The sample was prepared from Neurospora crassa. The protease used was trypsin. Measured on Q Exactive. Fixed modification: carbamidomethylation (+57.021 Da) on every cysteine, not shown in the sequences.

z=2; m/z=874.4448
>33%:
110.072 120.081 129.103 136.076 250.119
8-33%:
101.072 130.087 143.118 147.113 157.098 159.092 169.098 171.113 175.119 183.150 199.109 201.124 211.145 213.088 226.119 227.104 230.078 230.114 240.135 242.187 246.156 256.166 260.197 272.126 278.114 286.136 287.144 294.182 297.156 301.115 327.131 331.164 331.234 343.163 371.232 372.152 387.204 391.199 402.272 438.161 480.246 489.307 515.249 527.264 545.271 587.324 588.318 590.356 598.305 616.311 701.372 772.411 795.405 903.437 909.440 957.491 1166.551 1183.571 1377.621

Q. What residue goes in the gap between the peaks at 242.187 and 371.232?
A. The spacing of 129.045 matches glutamate (E), whose residue mass is 129.043.

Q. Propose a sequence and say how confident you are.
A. LKEPNDAANAMLDAFK
Assignment confidence: 90%

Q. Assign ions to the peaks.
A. 120.081 -> imm F, 129.103 -> y1-H2O, 130.087 -> y1-NH3, 147.113 -> y1, 242.187 -> b2, 294.182 -> y2, 371.232 -> b3, 480.246 -> y4, 795.405 -> y7, 1166.551 -> y11

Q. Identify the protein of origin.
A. Probable vesicular-fusion protein sec17 homolog (B1D1.150, Q9P6A5), residues 71 to 86.